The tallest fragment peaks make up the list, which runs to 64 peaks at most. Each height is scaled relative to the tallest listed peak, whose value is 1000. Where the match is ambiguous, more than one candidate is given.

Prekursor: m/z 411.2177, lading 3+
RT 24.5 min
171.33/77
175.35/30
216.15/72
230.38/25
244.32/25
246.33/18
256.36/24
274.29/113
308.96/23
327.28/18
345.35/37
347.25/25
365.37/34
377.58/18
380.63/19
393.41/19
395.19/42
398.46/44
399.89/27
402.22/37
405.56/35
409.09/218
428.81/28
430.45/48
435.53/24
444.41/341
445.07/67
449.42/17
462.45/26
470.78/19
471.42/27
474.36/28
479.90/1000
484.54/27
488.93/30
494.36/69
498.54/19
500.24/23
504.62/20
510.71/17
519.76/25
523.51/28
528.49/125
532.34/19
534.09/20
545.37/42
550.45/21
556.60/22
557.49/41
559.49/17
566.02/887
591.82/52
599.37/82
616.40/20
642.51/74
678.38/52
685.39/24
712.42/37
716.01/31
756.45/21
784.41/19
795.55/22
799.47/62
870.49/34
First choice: TD(cam)AASLADRVR
Posterior probability: 65%
Other possibilities: (cam)-TDAASLADRVR (10%)
These differ only in where the modification sits.
Neutral mass: 1230.631 Da
Explained peaks (first sequence):
ion	m/z
y9++ or b9++	479.90
y10++	566.02
y8++	444.41
y7++	409.09
y4-NH3	528.49
y2 or b2	274.29
y5-NH3	599.37
y3	430.45
y4	545.37
b3	345.35
y6++	365.37
y1	175.35

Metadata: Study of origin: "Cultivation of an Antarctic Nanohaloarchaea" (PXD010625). Experimental condition: run type: fraction series; organism: Candidatus Nanohaloarchaeum antarcticus with Halorubrum lacusprofundi (enrichment co-culture); material: cells (whole cell protein extract); extract: SDS-PAGE gel slice, in-gel trypsin digest; fraction: gel slice below 52 kDa. The digestion used trypsin. Acquired on Orbitrap Fusion Lumos. Fragments were measured at unit resolution, so match them within 0.5 m/z.